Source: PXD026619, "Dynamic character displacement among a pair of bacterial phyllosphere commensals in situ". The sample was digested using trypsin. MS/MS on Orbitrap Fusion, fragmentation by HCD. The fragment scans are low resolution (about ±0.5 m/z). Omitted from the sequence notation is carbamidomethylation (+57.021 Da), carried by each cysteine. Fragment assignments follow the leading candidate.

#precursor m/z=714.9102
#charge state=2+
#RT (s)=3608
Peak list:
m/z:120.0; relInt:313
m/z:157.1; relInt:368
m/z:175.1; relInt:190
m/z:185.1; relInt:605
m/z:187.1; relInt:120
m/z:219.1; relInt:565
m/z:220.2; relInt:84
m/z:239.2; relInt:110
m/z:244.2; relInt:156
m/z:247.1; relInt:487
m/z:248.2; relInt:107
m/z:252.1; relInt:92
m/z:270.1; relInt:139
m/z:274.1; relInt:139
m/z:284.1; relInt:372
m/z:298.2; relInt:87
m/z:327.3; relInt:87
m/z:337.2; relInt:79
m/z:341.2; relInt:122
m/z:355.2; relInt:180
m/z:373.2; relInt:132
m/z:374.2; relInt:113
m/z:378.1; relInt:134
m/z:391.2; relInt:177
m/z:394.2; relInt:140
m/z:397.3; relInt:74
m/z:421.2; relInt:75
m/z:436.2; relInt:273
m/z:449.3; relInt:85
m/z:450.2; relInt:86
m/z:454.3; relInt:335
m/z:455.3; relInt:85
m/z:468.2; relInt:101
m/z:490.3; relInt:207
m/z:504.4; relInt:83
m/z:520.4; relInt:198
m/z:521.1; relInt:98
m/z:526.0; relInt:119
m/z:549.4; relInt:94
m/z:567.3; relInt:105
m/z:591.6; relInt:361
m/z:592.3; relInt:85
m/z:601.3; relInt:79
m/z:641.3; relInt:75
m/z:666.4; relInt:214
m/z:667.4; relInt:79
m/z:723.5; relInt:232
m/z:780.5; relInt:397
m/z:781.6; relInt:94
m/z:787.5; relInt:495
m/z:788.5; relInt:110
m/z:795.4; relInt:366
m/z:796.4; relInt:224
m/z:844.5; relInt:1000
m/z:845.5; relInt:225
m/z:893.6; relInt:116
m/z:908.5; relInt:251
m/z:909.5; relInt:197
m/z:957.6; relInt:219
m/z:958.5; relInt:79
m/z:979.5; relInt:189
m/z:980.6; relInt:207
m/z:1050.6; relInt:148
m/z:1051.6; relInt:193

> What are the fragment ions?
244.2 = y(2), 391.2 = y(3), 490.3 = y(4), 787.5 = y(7), 394.2 = y(7)²⁺, 844.5 = y(8), 957.6 = y(9), 185.1 = b(2), 284.1 = b(3), 373.2 = y(3)-H2O, 454.3 = b(5)-H2O, 567.3 = b(6)-H2O, 157.1 = a(2), 455.3 = b(5)-H2O M+1, 788.5 = y(7) M+1, 845.5 = y(8) M+1, 958.5 = y(9) M+1

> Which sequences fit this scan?
AIVSTIGPTVVM(+15.99)PK
How sure: very high, 99%

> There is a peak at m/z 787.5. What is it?
m/z 787.5 is due to y(7), that is, the last 7 residues (PTVVMPK), charge 1+.

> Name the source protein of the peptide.
Lipoprotein (NS319_09615, A0A147HY85, Sphingomonas sanguinis), residues 182 to 195 (shared; other genes: 4).

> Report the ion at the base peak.
The identity of the m/z 844.5 peak is y(8): the last 8 residues (GPTVVMPK), charge 1+.

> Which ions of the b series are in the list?
b2 and b3.